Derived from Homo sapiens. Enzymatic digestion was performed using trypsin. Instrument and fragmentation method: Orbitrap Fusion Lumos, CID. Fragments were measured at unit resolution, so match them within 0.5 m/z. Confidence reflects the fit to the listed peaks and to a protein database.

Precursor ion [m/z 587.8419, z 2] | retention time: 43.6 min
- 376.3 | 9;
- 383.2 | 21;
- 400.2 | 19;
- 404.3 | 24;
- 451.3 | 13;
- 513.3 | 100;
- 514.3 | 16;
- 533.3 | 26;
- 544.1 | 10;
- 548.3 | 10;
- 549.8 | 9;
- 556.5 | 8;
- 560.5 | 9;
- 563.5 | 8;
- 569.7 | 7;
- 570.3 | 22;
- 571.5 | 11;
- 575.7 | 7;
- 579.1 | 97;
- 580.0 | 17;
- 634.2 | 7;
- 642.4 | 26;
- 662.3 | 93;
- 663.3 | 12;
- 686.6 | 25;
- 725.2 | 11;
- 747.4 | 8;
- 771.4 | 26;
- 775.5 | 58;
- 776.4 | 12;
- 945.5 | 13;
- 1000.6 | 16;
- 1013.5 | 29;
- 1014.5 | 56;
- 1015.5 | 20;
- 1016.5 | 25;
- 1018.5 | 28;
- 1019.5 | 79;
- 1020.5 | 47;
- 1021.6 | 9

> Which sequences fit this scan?
[+304.2071]-VEEIPQR 95%; alternatively [+304.2071]-VEELPQR 5%

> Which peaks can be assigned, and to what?
513.3 y4; 579.1 precursor-H2O^2+; 662.3 b3; 775.5 b4; 642.4 y5; 771.4 y6; 533.3 b2; 404.3 b1; 383.2 y3-NH3; 400.2 y3; 514.3 y4 isotope; 1000.6 b6; 776.4 b4 isotope; 663.3 b3 isotope; 376.3 a1; 747.4 a4